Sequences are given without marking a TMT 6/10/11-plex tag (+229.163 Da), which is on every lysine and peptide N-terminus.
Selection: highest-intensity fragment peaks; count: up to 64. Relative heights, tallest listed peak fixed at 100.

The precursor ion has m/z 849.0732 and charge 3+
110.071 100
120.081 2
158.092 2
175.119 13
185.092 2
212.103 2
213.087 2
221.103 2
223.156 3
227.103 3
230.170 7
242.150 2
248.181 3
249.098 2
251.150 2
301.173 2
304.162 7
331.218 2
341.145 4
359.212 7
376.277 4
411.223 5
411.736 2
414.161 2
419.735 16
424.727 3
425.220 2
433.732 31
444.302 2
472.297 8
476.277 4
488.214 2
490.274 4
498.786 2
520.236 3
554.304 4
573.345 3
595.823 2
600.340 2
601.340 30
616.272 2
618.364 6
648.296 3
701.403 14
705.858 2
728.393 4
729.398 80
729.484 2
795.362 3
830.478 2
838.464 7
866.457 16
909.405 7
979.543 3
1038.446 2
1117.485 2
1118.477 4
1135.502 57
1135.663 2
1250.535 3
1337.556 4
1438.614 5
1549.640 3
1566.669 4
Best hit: ELEQHIQTSDPENFQSEER, probability 99%
Formula: C104[13C]4H166N29[15N]O41
Share of listed intensity explained: 88%
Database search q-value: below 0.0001
Source protein: Ubiquitin carboxyl-terminal hydrolase 47 (USP47, Q96K76)
Protein positions: 925-943
Species: Homo sapiens
Observed mass: 2544.198 Da
Residues the ladder does not order: S16-E17
Assigned peaks: {"y(1)": 175.119, "y(2)": 304.162, "y(4)": 520.236, "y(5)": 648.296, "y(6)": 795.362, "y(7)": 909.405, "y(8)": 1038.446, "y(9)": 1135.502, "y(10)": 1250.535, "y(11)": 1337.556, "y(12)": 1438.614, "y(13)": 1566.669, "b(1)": 359.212, "b(2)": 472.297, "b(3)": 601.340, "b(4)": 729.398, "b(5)": 866.457, "b(5) 2+": 433.732, "b(6)": 979.543, "b(6) 2+": 490.274, "b(7) 2+": 554.304, "b(10) 2+": 705.858, "y(1)-NH3": 158.092, "y(9)-H2O": 1117.485, "y(9)-NH3": 1118.477, "y(13)-NH3": 1549.640, "b(5)-H2O 2+": 424.727, "b(5)-NH3 2+": 425.220, "b(8)-H2O 2+": 595.823, "a(1)": 331.218, "a(2)": 444.302, "a(3)": 573.345, "a(4)": 701.403, "a(5)": 838.464, "internal DP-CO": 185.092, "internal DP": 213.087, "internal HI-CO": 223.156, "internal PE": 227.103, "internal IQ": 242.150, "internal HI": 251.150, "internal PEN": 341.145, "internal PENF": 488.214, "internal PENFQ": 616.272, "imm(H)": 110.071, "imm(F)": 120.081, "cleaved tag": 230.170}

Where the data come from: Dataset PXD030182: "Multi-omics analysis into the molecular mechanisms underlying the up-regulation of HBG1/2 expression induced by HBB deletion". Organism: Homo sapiens. Sample details: strain: HUDEP2; material: cells; mixed conditions: wild type and HBB knockout. Protease for the digest: trypsin. These are HCD spectra acquired on LTQ Orbitrap.